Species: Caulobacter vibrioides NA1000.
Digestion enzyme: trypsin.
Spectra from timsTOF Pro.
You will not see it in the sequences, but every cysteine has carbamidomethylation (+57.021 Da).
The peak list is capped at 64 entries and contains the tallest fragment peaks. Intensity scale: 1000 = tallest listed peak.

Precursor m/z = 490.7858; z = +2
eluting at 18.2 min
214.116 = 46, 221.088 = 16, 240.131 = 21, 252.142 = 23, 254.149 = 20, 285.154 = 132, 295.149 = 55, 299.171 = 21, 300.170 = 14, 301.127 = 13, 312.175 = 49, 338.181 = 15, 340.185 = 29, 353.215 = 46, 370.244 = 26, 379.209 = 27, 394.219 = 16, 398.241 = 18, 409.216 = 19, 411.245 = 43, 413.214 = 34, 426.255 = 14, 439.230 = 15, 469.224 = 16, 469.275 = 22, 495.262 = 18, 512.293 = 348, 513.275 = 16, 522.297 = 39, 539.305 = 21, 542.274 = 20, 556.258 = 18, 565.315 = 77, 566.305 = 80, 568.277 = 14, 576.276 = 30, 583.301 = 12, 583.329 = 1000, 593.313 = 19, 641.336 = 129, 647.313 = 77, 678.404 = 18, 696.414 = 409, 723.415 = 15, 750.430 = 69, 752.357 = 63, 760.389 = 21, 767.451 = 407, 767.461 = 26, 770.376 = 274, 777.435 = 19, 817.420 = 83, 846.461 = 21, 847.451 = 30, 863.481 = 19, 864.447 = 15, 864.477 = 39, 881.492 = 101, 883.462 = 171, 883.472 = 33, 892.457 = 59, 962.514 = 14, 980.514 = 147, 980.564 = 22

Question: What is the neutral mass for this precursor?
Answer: 979.557 Da, from (m/z − 1.00728) × 2.

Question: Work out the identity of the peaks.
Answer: b2 214.116 | b3 285.154 | y2-NH3 295.149 | internal-NAI 299.171 | y2 312.175 | internal-TVH 338.181 | a4 370.244 | y3-NH3 394.219 | b4 398.241 | internal-ATVH 409.216 | y3 411.245 | b5 469.275 | y4-NH3 495.262 | y4 512.293 | y5-H2O 565.315 | y5-NH3 566.305 | y5 583.329 | y6-H2O 678.404 | y6 696.414 | y7-NH3 750.430 | y7 767.451 | y8-H2O 863.481 | y8-NH3 864.477 | y8 881.492 | precursor 980.564

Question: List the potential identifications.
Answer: VNAIATVHR
Confidence in the match: 99%

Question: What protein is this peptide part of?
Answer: Photosensory histidine protein kinase LovK (lovK, A0A0H3C379), residues 216 to 224.

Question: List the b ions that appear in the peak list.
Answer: b2, b3, b4 and b5.